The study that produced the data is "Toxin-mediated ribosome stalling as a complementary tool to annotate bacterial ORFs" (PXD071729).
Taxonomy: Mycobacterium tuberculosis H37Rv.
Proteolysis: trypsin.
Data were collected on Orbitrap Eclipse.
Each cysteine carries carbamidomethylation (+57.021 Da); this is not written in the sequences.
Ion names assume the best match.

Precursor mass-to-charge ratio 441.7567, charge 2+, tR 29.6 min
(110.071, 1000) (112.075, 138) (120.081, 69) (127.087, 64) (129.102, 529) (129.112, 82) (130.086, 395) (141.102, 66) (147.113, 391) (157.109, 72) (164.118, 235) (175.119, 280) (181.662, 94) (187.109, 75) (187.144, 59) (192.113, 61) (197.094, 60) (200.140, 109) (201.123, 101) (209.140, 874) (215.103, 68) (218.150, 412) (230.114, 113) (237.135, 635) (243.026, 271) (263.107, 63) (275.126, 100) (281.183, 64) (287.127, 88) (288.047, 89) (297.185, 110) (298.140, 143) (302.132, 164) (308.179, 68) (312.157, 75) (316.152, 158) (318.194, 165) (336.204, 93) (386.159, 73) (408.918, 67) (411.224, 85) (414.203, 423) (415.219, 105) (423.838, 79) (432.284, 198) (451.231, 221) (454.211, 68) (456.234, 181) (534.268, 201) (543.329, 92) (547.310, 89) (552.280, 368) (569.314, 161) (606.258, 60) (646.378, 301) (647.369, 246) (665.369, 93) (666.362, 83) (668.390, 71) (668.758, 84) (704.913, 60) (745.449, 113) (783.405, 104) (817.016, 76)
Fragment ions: imm. H 110.07, a2 209.14, b2 237.14, y1-H2O 129.10, y2 218.15, y1-NH3 130.09, y1 147.11, b5 552.28, y6 646.38, b4 451.23, b5-H2O 534.27, y4 432.28, b3-H2O 318.19, internal VDT 316.15, internal VDT-H2O 298.14, y7 745.45, y2-H2O 200.14, internal VVDT 415.22, y2-NH3 201.12, b6 665.37, b3 336.20, y5 547.31, internal VD-CO 187.11, internal VD 215.10
Best hit: HVVDTLAK
Estimated probability: 0.99
Mods: none
Mass error: +2.0 ppm
Share of listed intensity explained: 60%
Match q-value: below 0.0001
Observed mass: 881.499 Da
Order not shown by the fragments: none